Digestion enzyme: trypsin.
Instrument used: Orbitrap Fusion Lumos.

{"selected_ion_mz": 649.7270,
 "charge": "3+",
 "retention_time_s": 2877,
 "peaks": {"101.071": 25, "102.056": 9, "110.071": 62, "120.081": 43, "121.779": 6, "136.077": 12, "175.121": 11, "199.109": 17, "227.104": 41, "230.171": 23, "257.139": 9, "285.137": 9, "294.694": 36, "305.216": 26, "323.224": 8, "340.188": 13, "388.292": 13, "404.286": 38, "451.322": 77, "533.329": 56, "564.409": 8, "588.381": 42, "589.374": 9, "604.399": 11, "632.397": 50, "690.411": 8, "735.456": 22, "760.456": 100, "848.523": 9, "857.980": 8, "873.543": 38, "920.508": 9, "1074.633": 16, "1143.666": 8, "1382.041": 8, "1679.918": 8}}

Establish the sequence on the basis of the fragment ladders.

Converting the precursor at m/z 649.7270 (3+) to neutral mass gives 1946.159 Da.

y fragments, read from the C-terminus, starting with one water and one proton (19.018):
y1 451.322: +432.304 = K(+304.21)
y2 588.381: +137.059 = H
y3 735.456: +147.075 = F
y? 1074.633: +339.177 = a gap that this step does not resolve
The gap from the last y ion to the whole peptide (MH+) is 872.53, which corresponds to a gap that this step does not resolve

Here is the b series, read from the N-terminus and starting from a proton (1.007):
b1 404.286: +403.279 = V with the terminal +304.21
b2 533.329: +129.043 = E
b3 632.397: +99.068 = V
b4 760.456: +128.059 = Q
b5 873.543: +113.087 = L/I

Result: (tmtpro)-VEVQL[gap 339.177]FHK(tmtpro), incomplete where a mass is shown. I and L are not distinguished.

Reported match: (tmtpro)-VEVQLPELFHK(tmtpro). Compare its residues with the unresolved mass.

PEL weighs 339.179, for the gap of 339.177.
Total: 1946.149 Da calculated, 1946.159 Da from the precursor.

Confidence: confident
Annotated peaks:
m/z 101.071: Q immonium
m/z 102.056: E immonium
m/z 110.071: H immonium
m/z 120.081: F immonium
m/z 199.109: int(PE-28)
m/z 227.104: int(PE)
m/z 257.139: int(FH-28)
m/z 285.137: int(FH)
m/z 294.694: y2^2+
m/z 305.216: whole tag
m/z 340.188: int(LPE)
m/z 404.286: b1
m/z 451.322: y1
m/z 533.329: b2
m/z 588.381: y2
m/z 604.399: a3
m/z 632.397: b3
m/z 735.456: y3
m/z 760.456: b4
m/z 873.543: b5
m/z 1074.633: y6